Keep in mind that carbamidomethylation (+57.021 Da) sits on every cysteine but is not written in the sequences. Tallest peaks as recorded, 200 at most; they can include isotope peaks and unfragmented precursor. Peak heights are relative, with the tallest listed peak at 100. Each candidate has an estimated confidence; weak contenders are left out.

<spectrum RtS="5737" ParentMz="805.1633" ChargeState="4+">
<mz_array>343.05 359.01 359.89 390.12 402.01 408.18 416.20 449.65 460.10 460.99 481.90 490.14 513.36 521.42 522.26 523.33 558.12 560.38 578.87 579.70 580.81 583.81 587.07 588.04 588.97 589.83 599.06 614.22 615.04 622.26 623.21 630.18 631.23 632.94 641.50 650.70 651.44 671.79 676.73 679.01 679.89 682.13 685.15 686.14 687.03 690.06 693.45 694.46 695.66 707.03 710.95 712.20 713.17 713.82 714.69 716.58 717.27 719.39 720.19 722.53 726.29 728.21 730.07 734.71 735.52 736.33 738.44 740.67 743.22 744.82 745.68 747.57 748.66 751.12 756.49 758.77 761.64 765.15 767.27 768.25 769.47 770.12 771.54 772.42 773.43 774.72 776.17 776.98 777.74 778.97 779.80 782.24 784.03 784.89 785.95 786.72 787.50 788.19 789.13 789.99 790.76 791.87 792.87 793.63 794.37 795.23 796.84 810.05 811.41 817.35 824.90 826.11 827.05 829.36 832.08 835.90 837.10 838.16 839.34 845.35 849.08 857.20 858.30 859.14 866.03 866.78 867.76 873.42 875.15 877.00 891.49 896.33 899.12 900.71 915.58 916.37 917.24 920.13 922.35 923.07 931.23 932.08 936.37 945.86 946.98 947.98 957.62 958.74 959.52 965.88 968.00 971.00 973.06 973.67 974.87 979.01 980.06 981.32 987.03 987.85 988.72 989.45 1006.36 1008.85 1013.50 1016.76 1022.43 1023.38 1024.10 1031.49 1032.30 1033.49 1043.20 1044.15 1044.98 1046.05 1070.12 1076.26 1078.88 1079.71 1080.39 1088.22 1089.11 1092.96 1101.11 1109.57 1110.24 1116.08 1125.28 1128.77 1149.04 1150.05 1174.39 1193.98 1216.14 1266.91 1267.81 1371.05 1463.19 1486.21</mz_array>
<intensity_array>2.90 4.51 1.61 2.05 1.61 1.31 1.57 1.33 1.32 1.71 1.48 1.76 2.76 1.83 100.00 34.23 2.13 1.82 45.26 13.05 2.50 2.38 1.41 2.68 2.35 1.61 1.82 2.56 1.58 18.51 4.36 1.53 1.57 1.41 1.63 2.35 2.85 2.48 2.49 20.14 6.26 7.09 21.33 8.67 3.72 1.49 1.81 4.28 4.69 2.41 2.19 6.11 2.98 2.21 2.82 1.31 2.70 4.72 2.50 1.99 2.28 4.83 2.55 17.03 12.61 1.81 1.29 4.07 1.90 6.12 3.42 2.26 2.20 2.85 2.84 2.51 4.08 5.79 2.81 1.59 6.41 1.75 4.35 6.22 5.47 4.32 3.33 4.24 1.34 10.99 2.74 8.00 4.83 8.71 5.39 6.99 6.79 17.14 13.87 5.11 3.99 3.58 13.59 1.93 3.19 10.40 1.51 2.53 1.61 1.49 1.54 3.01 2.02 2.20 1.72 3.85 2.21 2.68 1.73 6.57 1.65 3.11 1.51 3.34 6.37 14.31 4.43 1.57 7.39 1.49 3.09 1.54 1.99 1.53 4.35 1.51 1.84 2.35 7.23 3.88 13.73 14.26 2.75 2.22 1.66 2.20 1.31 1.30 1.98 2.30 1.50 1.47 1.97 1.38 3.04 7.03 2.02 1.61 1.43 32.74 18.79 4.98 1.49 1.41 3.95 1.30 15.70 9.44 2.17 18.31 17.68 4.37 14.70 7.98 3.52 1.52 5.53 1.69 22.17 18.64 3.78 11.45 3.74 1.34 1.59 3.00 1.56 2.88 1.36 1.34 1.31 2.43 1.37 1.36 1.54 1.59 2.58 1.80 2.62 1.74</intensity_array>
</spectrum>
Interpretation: LVADSLINDCAQSVFDLISLPGGM(ox)PGAATLR (very likely, 90%)
Modifications: oxidation on M24
Theoretical neutral mass: 3216.6159 Da
Error: +2.5 ppm
Bonds covered: 7 of 30
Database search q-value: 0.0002
Neutral mass: 3216.624 Da
Fragment assignments:
mz,ion
522.26,y11^2+
578.87,y12^2+
622.26,y13^2+
679.01,y14^2+
685.15,y7
686.14,y7 isotope
792.87,y16^2+
866.78,y17^2+
931.23,b17^2+
987.85,b18^2+
1022.43,b19-H2O^2+
1031.49,b19^2+
1088.22,b20^2+

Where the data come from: Digested with trypsin. Fragmented using CID. Fragment m/z values are accurate only to about 0.5.